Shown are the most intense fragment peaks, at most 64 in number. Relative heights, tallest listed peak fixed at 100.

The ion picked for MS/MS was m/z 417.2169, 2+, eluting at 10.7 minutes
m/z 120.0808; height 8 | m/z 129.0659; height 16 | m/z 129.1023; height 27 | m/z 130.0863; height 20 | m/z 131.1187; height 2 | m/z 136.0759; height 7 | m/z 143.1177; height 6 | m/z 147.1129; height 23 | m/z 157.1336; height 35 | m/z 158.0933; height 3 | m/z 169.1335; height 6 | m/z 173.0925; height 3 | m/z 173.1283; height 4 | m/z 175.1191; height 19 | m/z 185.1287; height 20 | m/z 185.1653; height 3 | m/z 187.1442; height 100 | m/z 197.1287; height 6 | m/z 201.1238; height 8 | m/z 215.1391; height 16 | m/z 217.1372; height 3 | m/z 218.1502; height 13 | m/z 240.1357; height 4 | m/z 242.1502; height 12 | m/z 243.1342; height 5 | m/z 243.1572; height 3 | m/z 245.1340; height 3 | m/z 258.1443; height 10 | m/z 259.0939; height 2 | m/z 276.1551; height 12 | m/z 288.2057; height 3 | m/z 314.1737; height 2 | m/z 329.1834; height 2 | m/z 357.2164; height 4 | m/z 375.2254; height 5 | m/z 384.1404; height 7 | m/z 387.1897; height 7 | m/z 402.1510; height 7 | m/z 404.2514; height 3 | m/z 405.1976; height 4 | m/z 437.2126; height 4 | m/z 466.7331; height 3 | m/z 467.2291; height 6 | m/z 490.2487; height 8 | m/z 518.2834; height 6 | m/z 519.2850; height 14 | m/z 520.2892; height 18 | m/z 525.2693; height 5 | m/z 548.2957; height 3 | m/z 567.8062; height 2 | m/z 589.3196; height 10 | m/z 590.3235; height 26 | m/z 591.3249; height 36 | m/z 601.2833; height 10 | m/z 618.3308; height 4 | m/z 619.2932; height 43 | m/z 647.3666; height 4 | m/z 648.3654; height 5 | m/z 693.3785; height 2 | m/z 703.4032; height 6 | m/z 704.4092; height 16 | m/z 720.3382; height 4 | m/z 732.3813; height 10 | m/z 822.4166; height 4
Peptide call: LTEDDIK
How sure: probable, 95%
Other candidates: none
Modified residues: none | Elemental formula: C35H60N8O15 | Error: +1.7 ppm | Backbone bonds with an ion: 5 of 6 | Neutral mass: 832.419 Da | Order not fixed by the main ion series: D5-I6
Peak labels: y1-H2O+ = 129.10, y1-NH3+ = 130.09, y1+ = 147.11, a2+ = 187.14, b2-H2O+ = 197.13, b2+ = 215.14, y3-H2O+ = 357.22, y3+ = 375.23, y4+ = 490.25, y5-H2O+ = 601.28, y5+ = 619.29, y6+ = 720.34

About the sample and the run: Conditions of this sample: strain: H9c2. Proteolysis was carried out with trypsin. How were the ions fragmented? By HCD.